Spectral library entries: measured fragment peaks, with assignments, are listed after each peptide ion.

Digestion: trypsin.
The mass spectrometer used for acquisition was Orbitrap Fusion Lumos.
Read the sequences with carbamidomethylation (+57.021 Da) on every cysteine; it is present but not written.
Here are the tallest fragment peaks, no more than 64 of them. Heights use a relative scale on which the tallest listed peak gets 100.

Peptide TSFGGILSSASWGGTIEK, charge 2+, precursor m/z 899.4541
#1 120.081 [53] <immonium F>
#2 143.118 [7]
#3 147.112 [8] <y1>
#4 161.092 [9] <a2>
#5 171.076 [8] <b2-H2O>
#6 189.087 [13] <b2>
#7 200.140 [5]
#8 205.097 [8] <internal FG>
#9 207.113 [7]
#10 215.139 [5] <internal TI>
#11 228.133 [9] <internal GGI>
#12 257.148 [8]
#13 258.144 [14] <y2-H2O>
#14 262.119 [19] <internal FGG>
#15 274.119 [5] <internal SW>
#16 276.155 [10] <y2>
#17 285.117 [7]
#18 311.171 [7]
#19 318.145 [12] <b3-H2O>
#20 329.181 [13] <internal GGTI>
#21 331.140 [8] <internal SWG>
#22 347.207 [20]
#23 349.149 [9] <internal SFGG>
#24 375.207 [9]
#25 387.163 [8]
#26 389.239 [13] <y3>
#27 397.150 [7]
#28 399.202 [5]
#29 414.175 [11]
#30 416.220 [6]
#31 422.203 [6] <a5>
#32 432.186 [24] <b5-H2O>
#33 434.237 [8]
#34 444.223 [8]
#35 450.193 [10] <b5>
#36 462.234 [7]
#37 490.286 [12] <y4>
#38 500.250 [5]
#39 510.233 [6]
#40 518.261 [8] <y10^2>
#41 527.261 [10]
#42 528.251 [6]
#43 535.285 [16] <a6>
#44 545.271 [15] <b6-H2O>
#45 547.309 [26] <y5>
#46 563.281 [9] <b6>
#47 586.314 [5] <y6-H2O>
#48 604.328 [59] <y6>
#49 716.302 [5]
#50 790.407 [28] <y7>
#51 791.425 [8]
#52 829.385 [11]
#53 877.439 [44] <y8>
#54 948.477 [20] <y9>
#55 949.496 [9]
#56 1017.499 [5] <y10-H2O>
#57 1035.504 [55] <y10>
#58 1104.537 [8] <y11-H2O>
#59 1122.539 [100] <y11>
#60 1217.616 [12] <y12-H2O>
#61 1235.623 [90] <y12>
#62 1348.715 [6] <y13>
#63 1405.732 [6] <y14>
#64 1462.747 [20] <y15>
Match confidence: 0.99

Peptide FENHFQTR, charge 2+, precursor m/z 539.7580
#1 110.071 [13] <immonium H>
#2 120.071 [3]
#3 120.081 [64] <immonium F>
#4 129.102 [15]
#5 147.112 [3]
#6 175.119 [17] <y1>
#7 176.106 [10]
#8 185.091 [4]
#9 186.091 [5]
#10 204.134 [4]
#11 212.118 [3]
#12 221.128 [10]
#13 224.113 [5] <internal NH-CO>
#14 226.080 [3]
#15 235.081 [4]
#16 249.123 [39] <a2>
#17 252.108 [7] <internal NH>
#18 259.139 [3] <y2-NH3>
#19 262.150 [6]
#20 276.165 [11] <y2>
#21 277.117 [19] <b2>
#22 285.134 [3] <internal HF>
#23 363.139 [3]
#24 404.223 [28] <y3>
#25 417.218 [7]
#26 457.218 [15] <y7-H2O^2>
#27 457.713 [18] <y7-NH3^2>
#28 458.209 [4]
#29 459.198 [4]
#30 471.708 [7]
#31 476.224 [21]
#32 500.224 [12] <a4>
#33 511.192 [3] <b4-NH3>
#34 513.228 [3]
#35 522.734 [5]
#36 528.217 [5] <b4>
#37 530.303 [7]
#38 551.293 [82] <y4>
#39 551.388 [4]
#40 575.278 [7]
#41 630.264 [3]
#42 675.288 [5] <b5>
#43 688.351 [72] <y5>
#44 702.393 [4]
#45 702.887 [5]
#46 738.338 [12]
#47 750.330 [9]
#48 768.341 [26]
#49 785.367 [28] <y6-NH3>
#50 802.394 [100] <y6>
#51 829.420 [31]
#52 851.419 [12]
#53 852.433 [3]
#54 896.395 [16]
#55 913.446 [4]
#56 914.407 [5] <y7-NH3>
#57 930.475 [5]
#58 931.440 [19] <y7>
#59 931.449 [14]
#60 942.406 [5]
#61 950.500 [4]
#62 1042.479 [11]
#63 1061.473 [38]
#64 1078.501 [80] <precursor>
Match confidence: 0.99